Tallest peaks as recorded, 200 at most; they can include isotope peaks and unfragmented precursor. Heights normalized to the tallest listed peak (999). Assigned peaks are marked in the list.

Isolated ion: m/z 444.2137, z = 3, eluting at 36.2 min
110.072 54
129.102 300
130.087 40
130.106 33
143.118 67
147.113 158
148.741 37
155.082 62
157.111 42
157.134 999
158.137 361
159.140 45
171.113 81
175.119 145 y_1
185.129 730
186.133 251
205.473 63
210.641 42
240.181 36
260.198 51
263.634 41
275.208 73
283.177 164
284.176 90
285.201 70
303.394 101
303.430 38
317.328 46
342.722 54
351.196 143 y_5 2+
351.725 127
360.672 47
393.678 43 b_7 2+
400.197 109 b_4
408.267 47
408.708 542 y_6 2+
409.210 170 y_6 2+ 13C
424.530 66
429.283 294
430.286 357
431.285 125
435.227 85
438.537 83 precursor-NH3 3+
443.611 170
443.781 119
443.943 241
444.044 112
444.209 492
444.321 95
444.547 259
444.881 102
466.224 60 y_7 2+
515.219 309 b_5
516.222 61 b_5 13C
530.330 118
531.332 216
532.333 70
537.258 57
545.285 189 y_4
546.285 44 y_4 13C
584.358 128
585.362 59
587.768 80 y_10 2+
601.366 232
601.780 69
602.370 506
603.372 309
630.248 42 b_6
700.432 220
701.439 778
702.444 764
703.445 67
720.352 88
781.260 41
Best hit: RGADDDRPSWR
Certainty: 0.99
Elemental formula: C54H83N21O19; Theoretical neutral mass: 1329.6174 Da; Error: +1.4 ppm; Intensity explained: 16%; Bonds covered: 6 of 10; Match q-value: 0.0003; Neutral mass: 1329.619 Da; Order taken from the database: G2-D4, P8-W10

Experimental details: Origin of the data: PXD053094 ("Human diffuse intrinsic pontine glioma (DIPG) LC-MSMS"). Source organism: Homo sapiens. Experimental condition: material: anti-Flag immunoprecipitate from whole-cell lysate; extract: Flag affinity pull-down, SDS-PAGE gel bands. The sample was digested using trypsin. Mass spectrometer Q Exactive HF, fragmentation HCD.